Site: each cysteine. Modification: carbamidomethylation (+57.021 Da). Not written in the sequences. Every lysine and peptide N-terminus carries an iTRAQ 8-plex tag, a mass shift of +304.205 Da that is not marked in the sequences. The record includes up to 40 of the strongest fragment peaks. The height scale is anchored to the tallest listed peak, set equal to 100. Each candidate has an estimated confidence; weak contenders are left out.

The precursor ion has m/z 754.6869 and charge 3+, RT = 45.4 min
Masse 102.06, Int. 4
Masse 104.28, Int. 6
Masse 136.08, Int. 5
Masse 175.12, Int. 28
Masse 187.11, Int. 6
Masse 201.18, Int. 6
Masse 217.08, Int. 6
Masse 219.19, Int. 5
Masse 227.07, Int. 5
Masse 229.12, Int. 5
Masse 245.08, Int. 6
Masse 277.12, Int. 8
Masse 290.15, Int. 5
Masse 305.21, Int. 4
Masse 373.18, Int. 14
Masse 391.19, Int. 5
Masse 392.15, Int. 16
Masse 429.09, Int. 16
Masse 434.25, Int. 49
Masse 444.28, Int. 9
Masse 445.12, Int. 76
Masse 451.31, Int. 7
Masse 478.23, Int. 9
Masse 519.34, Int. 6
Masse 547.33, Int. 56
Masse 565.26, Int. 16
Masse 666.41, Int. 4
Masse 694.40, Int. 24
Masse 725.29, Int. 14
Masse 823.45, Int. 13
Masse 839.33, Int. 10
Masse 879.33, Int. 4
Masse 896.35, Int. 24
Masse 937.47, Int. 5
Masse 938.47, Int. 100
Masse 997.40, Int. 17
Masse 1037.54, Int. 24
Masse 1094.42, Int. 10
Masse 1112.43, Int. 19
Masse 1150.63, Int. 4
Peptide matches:
1) EIFEDVIDTGNCSSTDR [very high, 99%]
Modified residues: only the fixed ones; Precursor error: -1.6 ppm; Matched intensity: 79%; Bonds covered: 16 of 16; Precursor neutral mass: 2261.039 Da
Explained peaks:
938.47  b_5+
547.33  b_2+
434.25  b_1+
175.12  y_1+
1037.54  b_6+
694.40  b_3+
896.35  y_8+
1112.43  y_10+
997.40  y_9+
392.15  FED internal
565.26  y_5+
725.29  y_6+
373.18  y_3-H2O+
823.45  b_4+
839.33  y_7+
1094.42  y_10-H2O+
478.23  y_4+
277.12  FE internal
245.08  ED internal
519.34  a_2+
217.08  DT internal
229.12  ID internal
227.07  ED-H2O internal
290.15  y_2+
391.19  y_3+
666.41  a_3+
102.06  Imm-E
879.33  y_8-NH3+
305.21  whole tag
1150.63  b_7+

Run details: Derived from Rattus rattus. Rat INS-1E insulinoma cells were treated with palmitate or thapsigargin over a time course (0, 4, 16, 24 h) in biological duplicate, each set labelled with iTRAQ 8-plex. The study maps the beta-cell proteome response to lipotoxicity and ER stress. The sample: material: INS-1E insulinoma cells; strain: INS-1E. The protein sample was treated with trypsin for digestion. MS2 spectra: HCD, acquired on LTQ Orbitrap Velos.